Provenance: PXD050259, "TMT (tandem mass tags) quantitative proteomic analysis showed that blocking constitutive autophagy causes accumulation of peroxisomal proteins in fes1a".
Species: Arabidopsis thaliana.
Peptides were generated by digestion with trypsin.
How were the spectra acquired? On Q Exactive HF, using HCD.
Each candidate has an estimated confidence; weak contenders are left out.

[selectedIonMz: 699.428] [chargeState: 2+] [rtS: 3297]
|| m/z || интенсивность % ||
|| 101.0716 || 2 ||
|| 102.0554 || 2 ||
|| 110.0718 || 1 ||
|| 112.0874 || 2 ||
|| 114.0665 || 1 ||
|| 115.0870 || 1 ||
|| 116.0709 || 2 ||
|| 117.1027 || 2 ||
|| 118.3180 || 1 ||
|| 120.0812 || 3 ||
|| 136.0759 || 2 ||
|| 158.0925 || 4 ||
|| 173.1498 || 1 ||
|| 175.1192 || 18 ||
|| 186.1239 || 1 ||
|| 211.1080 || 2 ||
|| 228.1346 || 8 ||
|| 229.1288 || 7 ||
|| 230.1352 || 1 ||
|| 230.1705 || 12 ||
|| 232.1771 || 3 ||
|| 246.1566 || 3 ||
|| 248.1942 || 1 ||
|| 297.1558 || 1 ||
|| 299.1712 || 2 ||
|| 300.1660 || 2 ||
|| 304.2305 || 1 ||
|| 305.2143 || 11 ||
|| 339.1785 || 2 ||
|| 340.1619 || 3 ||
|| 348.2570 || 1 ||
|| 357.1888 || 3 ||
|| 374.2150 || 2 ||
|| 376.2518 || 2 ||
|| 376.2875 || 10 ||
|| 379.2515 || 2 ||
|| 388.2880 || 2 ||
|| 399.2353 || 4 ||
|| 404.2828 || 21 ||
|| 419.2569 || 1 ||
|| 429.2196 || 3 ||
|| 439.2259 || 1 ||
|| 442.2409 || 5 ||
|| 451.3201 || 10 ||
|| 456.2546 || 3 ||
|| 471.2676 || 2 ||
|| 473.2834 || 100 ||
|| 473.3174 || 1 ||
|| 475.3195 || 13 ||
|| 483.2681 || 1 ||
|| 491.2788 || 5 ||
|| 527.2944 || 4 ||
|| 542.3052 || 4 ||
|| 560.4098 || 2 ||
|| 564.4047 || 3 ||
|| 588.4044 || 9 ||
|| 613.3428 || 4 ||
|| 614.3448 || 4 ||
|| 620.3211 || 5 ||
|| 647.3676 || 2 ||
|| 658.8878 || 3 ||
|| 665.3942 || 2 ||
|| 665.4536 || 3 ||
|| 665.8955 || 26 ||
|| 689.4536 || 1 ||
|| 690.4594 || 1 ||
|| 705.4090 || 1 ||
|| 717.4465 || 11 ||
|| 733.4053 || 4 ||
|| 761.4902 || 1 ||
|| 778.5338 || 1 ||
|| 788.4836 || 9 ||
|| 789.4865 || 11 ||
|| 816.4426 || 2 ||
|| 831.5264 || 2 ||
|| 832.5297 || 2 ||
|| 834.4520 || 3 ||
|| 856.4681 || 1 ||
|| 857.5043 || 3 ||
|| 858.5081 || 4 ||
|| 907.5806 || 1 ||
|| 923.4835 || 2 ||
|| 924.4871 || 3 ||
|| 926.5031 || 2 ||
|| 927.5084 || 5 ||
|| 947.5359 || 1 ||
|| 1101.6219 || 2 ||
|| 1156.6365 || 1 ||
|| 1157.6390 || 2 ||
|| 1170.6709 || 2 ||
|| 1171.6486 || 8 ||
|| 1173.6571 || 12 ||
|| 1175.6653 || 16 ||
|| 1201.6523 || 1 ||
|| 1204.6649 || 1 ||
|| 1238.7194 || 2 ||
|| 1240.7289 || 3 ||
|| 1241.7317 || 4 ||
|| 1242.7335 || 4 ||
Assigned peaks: {"y1+": 451.32, "y2+": 564.40, "y3+": 665.45, "y4+": 778.53, "y5+": 907.58, "b1+": 376.25, "b2+": 491.28, "b3+": 620.32, "b4+": 733.41, "b5+": 834.45, "b6+": 947.54, "b5-H2O+": 816.44, "a1+": 348.26, "a4+": 705.41, "immonium E": 102.06, "intact tag": 305.21}
Putative peptide: (tmtpro)-ADELTLK(tmtpro)
Estimated probability: 0.90
Also possible: none
Mods: a TMTpro tag on the N-terminus and a TMTpro tag on K7; Chemical formula: C50[13C]14H110N10[15N]4O19; Calculated mass: 1396.8423 Da; Bond coverage: 6 of 6; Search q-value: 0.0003; Measured neutral mass: 1396.841 Da; Order not shown by the fragments: none